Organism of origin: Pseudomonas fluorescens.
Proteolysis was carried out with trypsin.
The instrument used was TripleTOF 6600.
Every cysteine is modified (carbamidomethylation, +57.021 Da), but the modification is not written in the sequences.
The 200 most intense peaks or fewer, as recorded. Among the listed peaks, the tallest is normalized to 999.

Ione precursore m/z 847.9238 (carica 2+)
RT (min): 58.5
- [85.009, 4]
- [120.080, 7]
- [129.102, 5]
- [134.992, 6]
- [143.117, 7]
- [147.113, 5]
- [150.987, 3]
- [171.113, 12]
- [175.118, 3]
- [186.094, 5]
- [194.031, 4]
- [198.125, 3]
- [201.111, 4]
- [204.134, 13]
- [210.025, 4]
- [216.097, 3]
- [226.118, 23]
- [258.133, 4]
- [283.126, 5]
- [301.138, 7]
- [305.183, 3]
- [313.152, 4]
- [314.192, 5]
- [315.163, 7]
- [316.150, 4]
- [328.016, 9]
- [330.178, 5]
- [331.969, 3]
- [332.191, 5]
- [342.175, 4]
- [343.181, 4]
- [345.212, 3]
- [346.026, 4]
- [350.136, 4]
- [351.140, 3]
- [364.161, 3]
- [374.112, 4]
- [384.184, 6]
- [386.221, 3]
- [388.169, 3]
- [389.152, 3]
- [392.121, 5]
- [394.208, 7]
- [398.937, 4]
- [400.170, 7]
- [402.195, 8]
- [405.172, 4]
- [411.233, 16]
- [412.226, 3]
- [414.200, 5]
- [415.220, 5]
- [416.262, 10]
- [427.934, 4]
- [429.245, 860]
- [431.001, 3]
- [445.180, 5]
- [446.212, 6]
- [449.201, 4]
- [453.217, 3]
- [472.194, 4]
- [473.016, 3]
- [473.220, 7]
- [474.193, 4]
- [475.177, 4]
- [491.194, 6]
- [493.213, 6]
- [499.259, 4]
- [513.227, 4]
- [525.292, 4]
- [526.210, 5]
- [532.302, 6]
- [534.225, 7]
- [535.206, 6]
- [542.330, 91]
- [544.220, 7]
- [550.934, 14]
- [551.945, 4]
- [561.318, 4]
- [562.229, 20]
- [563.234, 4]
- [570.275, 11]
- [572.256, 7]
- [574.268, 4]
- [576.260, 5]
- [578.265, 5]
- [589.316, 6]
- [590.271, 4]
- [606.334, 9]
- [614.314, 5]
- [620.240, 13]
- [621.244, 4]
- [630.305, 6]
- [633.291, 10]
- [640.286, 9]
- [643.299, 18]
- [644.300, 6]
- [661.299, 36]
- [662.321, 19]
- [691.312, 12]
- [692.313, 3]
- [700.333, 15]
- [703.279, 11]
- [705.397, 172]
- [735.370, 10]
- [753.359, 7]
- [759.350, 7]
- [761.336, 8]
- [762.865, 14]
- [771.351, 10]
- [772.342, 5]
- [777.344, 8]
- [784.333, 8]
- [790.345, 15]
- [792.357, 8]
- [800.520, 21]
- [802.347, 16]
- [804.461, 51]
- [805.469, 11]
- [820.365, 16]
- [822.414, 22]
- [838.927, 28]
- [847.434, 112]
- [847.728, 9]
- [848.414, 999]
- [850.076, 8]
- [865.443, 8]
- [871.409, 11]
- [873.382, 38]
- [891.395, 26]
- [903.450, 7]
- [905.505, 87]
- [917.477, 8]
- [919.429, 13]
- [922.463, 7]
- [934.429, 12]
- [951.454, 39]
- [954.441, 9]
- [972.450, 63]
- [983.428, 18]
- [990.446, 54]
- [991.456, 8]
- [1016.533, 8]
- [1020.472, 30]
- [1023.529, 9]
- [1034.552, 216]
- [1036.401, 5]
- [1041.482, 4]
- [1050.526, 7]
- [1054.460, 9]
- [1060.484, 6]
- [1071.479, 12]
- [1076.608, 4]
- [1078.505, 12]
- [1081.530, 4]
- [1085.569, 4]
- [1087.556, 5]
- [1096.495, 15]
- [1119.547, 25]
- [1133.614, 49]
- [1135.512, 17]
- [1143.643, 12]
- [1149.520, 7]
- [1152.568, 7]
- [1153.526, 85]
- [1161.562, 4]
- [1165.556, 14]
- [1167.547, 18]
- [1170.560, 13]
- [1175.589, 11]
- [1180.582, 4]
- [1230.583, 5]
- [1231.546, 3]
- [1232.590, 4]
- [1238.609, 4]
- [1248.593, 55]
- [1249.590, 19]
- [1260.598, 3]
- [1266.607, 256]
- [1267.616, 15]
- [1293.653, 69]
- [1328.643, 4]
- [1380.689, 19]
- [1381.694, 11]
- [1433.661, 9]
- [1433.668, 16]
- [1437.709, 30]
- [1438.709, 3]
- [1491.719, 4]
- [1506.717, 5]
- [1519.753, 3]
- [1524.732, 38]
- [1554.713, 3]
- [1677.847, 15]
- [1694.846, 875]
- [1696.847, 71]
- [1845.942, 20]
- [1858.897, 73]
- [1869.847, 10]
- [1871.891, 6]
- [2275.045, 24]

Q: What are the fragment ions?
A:
y1 +K	147.113
y2 +G	204.134
y3 +Q	332.191
y4 +P	429.245
y5 +I	542.330
y6 +Y	705.397
y7 +V	804.461
y8 +T	905.505
y9 +E	1034.552
y10 +V	1133.614
y11 +C	1293.653
y12 +S	1380.689
y13 +G	1437.709
y14 +S	1524.732
y14++	762.865
b2 +VA	171.113
b4 +SG	315.163
b5 +S	402.195
b6 +C	562.229
b7 +V	661.299
b8 +E	790.345
b9 +T	891.395
b10 +V	990.446
b11 +Y	1153.526
b12 +I	1266.607
b14 +PQ	1491.719
y1-H2O	129.102
y4-H2O	411.233
y4-NH3	412.226
y9-H2O	1016.533
y14-H2O	1506.717
b5-H2O	384.184
b6-H2O	544.220
b7-H2O	643.299
b8-H2O	772.342
b9-H2O	873.382
b10-H2O	972.450
b11-H2O	1135.512
b12-H2O	1248.593
a2	143.117
a12	1238.609
parent-H2O++	838.927
parent	1694.846
internal PQ-CO	198.125
internal ASG	216.097
internal PQ	226.118
internal CVE	389.152
internal SGSC	392.121
b6 isotope	563.234
b7-H2O isotope	644.300
y7 isotope	805.469
b10 isotope	991.456
b12-H2O isotope	1249.590
b12 isotope	1267.616
y12 isotope	1381.694
y13 isotope	1438.709

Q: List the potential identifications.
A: VASGSCVETVYIPQGK [99%]

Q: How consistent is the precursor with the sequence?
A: A theoretical m/z of 847.9245 puts the error at -0.9 ppm.

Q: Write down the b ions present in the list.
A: b2, b4, b5, b6, b7, b8, b9, b10, b11, b12 and b14.